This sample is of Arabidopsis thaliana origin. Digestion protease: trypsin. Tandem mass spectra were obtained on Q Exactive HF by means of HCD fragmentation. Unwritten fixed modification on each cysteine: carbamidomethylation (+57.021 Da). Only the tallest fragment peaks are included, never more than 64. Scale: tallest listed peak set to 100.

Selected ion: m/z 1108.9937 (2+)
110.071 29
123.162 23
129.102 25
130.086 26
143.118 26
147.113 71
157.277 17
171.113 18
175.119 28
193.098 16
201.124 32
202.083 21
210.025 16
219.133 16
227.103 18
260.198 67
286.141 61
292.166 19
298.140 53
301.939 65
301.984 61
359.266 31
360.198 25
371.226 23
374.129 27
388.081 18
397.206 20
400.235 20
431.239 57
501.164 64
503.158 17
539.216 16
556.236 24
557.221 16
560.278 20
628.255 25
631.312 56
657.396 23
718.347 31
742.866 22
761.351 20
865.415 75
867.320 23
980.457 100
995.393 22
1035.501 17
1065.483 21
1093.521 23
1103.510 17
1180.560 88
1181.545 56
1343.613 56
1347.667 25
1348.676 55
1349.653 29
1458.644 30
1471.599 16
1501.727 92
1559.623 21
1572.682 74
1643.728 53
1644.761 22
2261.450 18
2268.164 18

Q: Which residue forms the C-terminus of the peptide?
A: R = arginine.

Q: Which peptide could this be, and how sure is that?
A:
* NSGDSLANDYSIDFSAEANAR (confidence 0.99)

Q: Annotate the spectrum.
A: 175.119 -> y1; 202.083 -> b2; 360.198 -> y3; 374.129 -> b4; 431.239 -> y4; 556.236 -> b6-H2O; 557.221 -> b6-NH3; 560.278 -> y5; 628.255 -> b7-NH3; 631.312 -> y6; 718.347 -> y7; 865.415 -> y8; 980.457 -> y9; 1093.521 -> y10; 1180.560 -> y11; 1343.613 -> y12; 1458.644 -> y13; 1572.682 -> y14; 1643.728 -> y15

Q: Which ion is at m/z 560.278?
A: m/z 560.278 = y5; the last 5 residues (EANAR), charge 1+.

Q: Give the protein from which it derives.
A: (thale cress) hypothetical protein (AT9943_LOCUS4307, A0A7G2E2D3), residues 875 to 895 (other genes whose proteins hold it: 6).

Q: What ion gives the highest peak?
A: Peak m/z 980.457 -> y9: the last 9 residues (DFSAEANAR), charge 1+.